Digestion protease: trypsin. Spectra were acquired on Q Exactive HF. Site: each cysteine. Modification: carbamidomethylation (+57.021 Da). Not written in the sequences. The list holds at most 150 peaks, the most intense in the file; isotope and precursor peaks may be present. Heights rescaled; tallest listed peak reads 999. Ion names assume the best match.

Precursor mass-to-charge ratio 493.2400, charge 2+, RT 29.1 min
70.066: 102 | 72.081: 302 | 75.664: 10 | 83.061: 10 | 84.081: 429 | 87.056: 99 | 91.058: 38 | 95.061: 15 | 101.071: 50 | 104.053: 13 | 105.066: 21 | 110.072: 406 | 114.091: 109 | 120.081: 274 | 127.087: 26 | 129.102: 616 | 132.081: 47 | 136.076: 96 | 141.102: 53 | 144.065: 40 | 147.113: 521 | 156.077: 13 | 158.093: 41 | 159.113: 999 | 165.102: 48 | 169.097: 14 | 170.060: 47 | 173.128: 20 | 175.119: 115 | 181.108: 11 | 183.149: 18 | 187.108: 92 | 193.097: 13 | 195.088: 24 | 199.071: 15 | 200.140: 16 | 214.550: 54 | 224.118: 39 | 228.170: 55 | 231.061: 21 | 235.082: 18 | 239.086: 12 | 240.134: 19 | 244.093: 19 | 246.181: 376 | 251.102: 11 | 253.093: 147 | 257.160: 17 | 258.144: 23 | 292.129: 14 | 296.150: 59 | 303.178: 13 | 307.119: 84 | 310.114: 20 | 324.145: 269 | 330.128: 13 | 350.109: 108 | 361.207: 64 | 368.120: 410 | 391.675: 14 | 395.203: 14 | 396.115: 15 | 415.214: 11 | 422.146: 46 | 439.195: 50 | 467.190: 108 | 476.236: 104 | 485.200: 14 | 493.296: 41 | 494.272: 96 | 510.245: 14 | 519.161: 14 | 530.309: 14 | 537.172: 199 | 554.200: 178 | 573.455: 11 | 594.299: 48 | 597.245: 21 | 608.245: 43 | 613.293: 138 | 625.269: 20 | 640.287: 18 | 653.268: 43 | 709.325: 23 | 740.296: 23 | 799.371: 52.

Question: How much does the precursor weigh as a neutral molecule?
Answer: 984.465 Da, found by subtracting 1.00728 from the m/z and multiplying the difference by 2.

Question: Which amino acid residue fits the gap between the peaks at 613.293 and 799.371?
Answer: With a residue mass of 186.079, tryptophan (W) matches the gap of 186.078.

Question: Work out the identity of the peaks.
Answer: {"72.081": "immonium V", "84.081": "immonium K-NH3", "110.072": "immonium H", "129.102": "y1-H2O", "147.113": "y1", "159.113": "a2", "169.097": "b2-H2O", "187.108": "b2", "228.170": "y2-H2O", "246.181": "y2", "330.128": "DDV internal", "361.207": "y3", "368.120": "HDD internal", "391.675": "y6-NH3 2+", "467.190": "HDDV internal", "476.236": "y4", "510.245": "b4", "554.200": "WHDD internal", "613.293": "y5", "625.269": "b5", "740.296": "b6", "799.371": "y6"}

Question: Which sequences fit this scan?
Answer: SVWHDDVK (confidence 99%)

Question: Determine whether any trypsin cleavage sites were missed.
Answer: The peptide contains none.

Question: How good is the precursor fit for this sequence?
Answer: The theoretical m/z is 493.2405, which gives an error of -1.1 ppm.